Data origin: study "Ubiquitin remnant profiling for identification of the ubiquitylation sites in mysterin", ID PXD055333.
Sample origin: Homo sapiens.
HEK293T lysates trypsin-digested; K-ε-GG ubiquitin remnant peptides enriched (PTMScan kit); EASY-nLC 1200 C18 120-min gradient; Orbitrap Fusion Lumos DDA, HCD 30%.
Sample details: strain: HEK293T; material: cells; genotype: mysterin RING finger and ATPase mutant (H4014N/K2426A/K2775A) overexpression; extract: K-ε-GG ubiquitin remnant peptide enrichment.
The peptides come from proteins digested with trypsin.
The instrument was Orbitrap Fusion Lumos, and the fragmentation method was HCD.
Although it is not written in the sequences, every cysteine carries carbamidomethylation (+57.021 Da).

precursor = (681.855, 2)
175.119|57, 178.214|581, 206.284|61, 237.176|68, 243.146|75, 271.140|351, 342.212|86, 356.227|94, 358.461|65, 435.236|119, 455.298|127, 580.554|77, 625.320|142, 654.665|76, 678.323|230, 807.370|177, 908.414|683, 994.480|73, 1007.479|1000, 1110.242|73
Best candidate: LK[GG]VTEGGEPYR 0.99
Modified residues: a diglycine remnant of ubiquitin on K2
Share of listed intensity explained: 64%
Protein: Neutral alpha-glucosidase AB (GANAB, Q14697)
Protein positions: 268-278
Observed mass: 1361.695 Da
Order not shown by the fragments: G6-E8, P9-Y10
Explained peaks: 175.119 y1, 342.212 int K[GG]V, 356.227 b2, 435.236 y3, 455.298 b3, 625.320 y10++, 678.323 y6, 807.370 y7, 908.414 y8, 1007.479 y9